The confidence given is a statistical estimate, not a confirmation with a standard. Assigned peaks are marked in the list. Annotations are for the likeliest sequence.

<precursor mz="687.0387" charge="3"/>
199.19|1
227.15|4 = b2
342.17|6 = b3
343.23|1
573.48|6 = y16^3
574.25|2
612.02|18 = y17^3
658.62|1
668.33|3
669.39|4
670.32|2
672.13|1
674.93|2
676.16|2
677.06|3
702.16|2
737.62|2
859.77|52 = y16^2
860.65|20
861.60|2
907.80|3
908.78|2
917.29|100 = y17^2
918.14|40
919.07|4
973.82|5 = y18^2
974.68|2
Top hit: ILDPFASVDSIKAQVNDVK, probability 0.90
Mods: none; Chemical formula: C92H151N23O30; Error: -2.6 ppm; Intensity explained: 66%; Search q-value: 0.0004; Measured neutral mass: 2058.094 Da

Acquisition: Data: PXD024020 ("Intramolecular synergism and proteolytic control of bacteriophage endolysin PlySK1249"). Species in the dataset: Streptococcus agalactiae FSL S3-026 and Streptococcus dysgalactiae subsp. equisimilis SK1249. enzyme=trypsin. Expect fragment mass errors of up to 0.5 m/z.